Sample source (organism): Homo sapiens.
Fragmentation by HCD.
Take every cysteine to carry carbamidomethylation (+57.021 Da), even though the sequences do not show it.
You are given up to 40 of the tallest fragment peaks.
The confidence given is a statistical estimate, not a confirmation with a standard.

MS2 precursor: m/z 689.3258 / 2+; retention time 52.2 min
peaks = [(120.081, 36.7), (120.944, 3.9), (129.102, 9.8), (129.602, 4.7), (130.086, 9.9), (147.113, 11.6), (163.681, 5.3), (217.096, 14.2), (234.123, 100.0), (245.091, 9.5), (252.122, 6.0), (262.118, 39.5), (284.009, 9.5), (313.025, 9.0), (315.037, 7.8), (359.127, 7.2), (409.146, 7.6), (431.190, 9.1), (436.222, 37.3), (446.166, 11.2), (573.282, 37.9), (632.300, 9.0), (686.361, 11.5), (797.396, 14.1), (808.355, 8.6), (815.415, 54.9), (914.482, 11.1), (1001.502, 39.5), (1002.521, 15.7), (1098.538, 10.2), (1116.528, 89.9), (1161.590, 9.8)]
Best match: NFDSVELHGTMK - very strong, 99%
Mods: none; Elemental formula: C59H92N16O20S; Precursor error: -1.7 ppm; Backbone bonds with an ion: 9 of 11; Species: Homo sapiens; Neutral mass: 1376.637 Da; Residues the ladder does not order: G9-M11
Peak annotations: Imm-F = 120.081, y1-18 = 129.102, y1-17 = 130.086, y1 = 147.113, a2 = 234.123, b2-17 = 245.091, b2 = 262.118, y4 = 436.222, b4-18 = 446.166, y5 = 573.282, y11^2 = 632.300, y6 = 686.361, y7-18 = 797.396, y7 = 815.415, y8 = 914.482, y9 = 1001.502, y10-18 = 1098.538, y10 = 1116.528